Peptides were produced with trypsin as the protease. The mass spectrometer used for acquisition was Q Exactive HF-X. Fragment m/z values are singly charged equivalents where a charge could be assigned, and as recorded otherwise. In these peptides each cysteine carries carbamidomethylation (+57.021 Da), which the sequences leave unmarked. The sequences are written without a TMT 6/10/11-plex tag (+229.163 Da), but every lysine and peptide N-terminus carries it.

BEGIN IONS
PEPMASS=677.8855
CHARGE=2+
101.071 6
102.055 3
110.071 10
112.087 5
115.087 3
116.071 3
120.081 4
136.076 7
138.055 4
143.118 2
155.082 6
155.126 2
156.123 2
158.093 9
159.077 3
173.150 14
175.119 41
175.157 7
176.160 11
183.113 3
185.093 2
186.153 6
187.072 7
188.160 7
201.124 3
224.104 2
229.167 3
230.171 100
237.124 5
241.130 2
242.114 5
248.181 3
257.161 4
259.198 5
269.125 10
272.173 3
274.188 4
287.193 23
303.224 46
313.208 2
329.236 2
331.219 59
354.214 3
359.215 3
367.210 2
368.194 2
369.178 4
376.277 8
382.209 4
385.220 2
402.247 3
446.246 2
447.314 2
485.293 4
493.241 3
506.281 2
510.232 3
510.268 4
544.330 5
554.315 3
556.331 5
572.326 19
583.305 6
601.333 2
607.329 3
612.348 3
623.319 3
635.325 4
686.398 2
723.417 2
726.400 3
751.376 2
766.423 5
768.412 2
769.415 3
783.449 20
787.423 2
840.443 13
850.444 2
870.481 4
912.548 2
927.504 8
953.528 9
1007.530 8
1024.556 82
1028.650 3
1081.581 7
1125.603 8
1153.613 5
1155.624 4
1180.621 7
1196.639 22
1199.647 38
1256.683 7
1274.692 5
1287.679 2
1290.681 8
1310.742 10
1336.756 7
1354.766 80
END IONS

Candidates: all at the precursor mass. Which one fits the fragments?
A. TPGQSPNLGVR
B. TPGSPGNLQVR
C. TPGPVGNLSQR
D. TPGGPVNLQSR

Answer: B
Matched b and y ions stand at 8 for A, 15 for B, 6 for C and 6 for D.

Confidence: 99%
Fragment assignments: y1 = 175.119 | y2 = 274.188 | y3 = 402.247 | y6 = 686.398 | y7 = 783.449 | y8 = 870.481 | y9 = 927.504 | y10 = 1024.556 | b1 = 331.219 | b3 = 485.293 | b4 = 572.326 | b6 = 726.400 | b7 = 840.443 | b8 = 953.528 | b9 = 1081.581 | y1-NH3 = 158.093 | y2-NH3 = 257.161 | y3-NH3 = 385.220 | y5-NH3 = 612.348 | y7-NH3 = 766.423 | y10-NH3 = 1007.530 | b4-H2O = 554.315 | a1 = 303.224 | a4 = 544.330 | precursor = 1354.766 | internal-PGS-H2O = 224.104 | internal-PGS = 242.114 | internal-PGN = 269.125 | internal-PGNL = 382.209 | internal-PGSPGN = 510.232 | internal-PGNLQ = 510.268 | imm Q = 101.071 | imm R-NH3 = 112.087 | intact tag = 230.171